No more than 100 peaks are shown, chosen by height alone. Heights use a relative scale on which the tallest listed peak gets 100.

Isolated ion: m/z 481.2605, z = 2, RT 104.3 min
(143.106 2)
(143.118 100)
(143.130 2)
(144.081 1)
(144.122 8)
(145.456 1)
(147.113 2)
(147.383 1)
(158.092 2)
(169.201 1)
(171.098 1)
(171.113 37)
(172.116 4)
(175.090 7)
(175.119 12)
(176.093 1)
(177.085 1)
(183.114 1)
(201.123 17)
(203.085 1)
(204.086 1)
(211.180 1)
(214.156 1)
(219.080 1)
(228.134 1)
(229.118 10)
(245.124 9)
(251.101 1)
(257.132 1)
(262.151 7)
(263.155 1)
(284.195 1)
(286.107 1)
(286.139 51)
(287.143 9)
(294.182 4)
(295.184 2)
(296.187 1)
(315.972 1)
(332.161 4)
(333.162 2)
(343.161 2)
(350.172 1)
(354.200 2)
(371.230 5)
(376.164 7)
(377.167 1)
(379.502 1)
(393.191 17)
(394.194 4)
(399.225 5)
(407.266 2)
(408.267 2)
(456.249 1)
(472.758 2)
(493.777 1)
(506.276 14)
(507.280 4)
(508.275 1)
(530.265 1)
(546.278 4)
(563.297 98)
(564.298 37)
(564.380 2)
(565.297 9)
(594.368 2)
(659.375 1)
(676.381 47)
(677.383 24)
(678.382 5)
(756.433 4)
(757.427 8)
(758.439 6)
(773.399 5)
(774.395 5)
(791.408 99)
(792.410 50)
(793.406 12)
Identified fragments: 143.12: a2; 144.12: a2 M+1; 158.09: y1-NH3; 171.11: b2; 172.12: b2 M+1; 175.12: y1; 201.12: int ID-CO; 219.08: int MS; 229.12: int ID; 245.12: y2-NH3; 262.15: y2; 263.16: y2 M+1; 284.20: int LGL; 286.14: b3; 287.14: b3 M+1; 332.16: int LMS; 333.16: int LMS M+1; 371.23: a4; 376.16: y3-NH3; 377.17: y3-NH3 M+1; 393.19: y3; 394.19: y3 M+1; 399.23: b4; 456.25: b5; 506.28: y4; 507.28: y4 M+1; 563.30: y5; 564.30: y5 M+1; 565.30: y5 M+2; 676.38: y6; 677.38: y6 M+1; 678.38: y6 M+2; 773.40: y7-H2O; 791.41: y7; 792.41: y7 M+1; 793.41: y7 M+2
Top candidate: GIDLGLMSR (0.99)
PTMs: none
Molecular formula: C40H72N12O13S
Precursor mass error: +0.2 ppm
Explained intensity: 90%
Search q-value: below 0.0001

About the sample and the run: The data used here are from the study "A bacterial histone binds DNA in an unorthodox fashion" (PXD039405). Sample conditions: organism: Bdellovibrio bacteriovorus; material: cells; extract: whole cell extract; method: Q Exactive, HCD, 120 min gradient. Protease: trypsin. Fragmentation by HCD.